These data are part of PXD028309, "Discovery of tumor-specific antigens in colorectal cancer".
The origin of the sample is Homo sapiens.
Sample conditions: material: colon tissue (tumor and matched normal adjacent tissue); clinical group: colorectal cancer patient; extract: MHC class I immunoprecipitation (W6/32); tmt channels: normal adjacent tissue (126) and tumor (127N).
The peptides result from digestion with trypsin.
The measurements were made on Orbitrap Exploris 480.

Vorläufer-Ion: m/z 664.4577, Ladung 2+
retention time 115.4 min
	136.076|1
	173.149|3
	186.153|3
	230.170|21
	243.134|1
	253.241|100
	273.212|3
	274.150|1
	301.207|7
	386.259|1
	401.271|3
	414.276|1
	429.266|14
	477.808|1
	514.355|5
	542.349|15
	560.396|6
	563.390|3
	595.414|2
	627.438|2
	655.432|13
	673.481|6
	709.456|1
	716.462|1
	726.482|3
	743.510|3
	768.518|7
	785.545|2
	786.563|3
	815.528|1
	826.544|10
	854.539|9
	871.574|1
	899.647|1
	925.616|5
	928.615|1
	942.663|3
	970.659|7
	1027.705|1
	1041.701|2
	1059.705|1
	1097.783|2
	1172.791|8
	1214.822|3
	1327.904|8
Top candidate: (tmt)-AQILALLK(tmt)
Estimated confidence: 0.80
Alternative assignments: (tmt)-AQILLALK(tmt) (0.15)
Peaks accounted for for the first candidate: y4 = 673.48, y5 = 786.56, y6 = 899.65, y7 = 1027.71, y7 2+ = 514.36, b1 = 301.21, b2 = 429.27, b3 = 542.35, b4 = 655.43, a1 = 273.21, a2 = 401.27, a4 = 627.44, p = 1327.90, cleaved tag = 230.17